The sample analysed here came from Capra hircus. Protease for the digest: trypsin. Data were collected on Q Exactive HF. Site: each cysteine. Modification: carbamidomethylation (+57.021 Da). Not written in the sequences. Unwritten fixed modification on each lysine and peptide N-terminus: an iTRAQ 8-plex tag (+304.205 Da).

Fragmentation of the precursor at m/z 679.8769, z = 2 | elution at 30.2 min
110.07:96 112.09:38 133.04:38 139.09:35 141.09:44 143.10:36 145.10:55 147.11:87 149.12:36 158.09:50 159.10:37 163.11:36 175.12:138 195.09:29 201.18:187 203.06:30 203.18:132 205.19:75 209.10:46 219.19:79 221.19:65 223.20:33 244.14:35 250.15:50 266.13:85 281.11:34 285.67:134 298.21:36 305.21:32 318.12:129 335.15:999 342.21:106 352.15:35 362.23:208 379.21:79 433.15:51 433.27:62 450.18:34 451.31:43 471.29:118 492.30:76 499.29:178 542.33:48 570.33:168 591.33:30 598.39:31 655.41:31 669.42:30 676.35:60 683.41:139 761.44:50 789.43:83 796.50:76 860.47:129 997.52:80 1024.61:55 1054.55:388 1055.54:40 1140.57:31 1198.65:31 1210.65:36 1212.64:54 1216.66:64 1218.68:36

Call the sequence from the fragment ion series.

The neutral mass of the precursor (m/z 679.8769, 2+) is 1357.739 Da.

y ions read from the C-terminal end; the starting point is water plus a proton (19.018):
y1 175.12: +156.10 = R
y2 335.15: +160.03 = C(+57.02)
y3 450.18: +115.03 = D
y5 676.35: +226.17 = perhaps L/I + L/I
y6 789.43: +113.08 = L/I
y7 860.47: +71.04 = A
y8 997.52: +137.05 = H
Gap between the last y ion and the whole peptide (MH+): 361.23 = G with the terminal +304.21

For the b series, read from the N-terminus and start from a proton (1.007):
b1 362.23: +361.22 = G with the terminal +304.21
b2 499.29: +137.06 = H
b3 570.33: +71.04 = A
b4 683.41: +113.08 = L/I
b5 796.50: +113.09 = L/I
b7 1024.61: +228.11 = perhaps D + L/I, or E + V, or M + P (order unknown)
Remainder from the last b ion to MH+ minus water: 316.13 = perhaps C(+57.02) + R (order unknown)

Across the two ladders, b 796.50 to the complement of y 450.18: 113.07 = L/I

The matched peptide reads GHALLIDCR and has a calculated mass of 1357.744 Da. Caveat: nothing in these steps tells L from I.

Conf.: 0.99
Annotation:
immonium H: 110.07
immonium R-NH3: 112.09
immonium C(cam): 133.04
y1-NH3: 158.09
y1: 175.12
HA internal: 209.10
ALL internal: 298.21
whole tag: 305.21
y2-NH3: 318.12
y2: 335.15
b4^2: 342.21
b1: 362.23
y3-NH3: 433.15
y3: 450.18
a2: 471.29
b2: 499.29
a3: 542.33
b3: 570.33
y5: 676.35
b4: 683.41
y6: 789.43
b5: 796.50
y7: 860.47
y8: 997.52
b7: 1024.61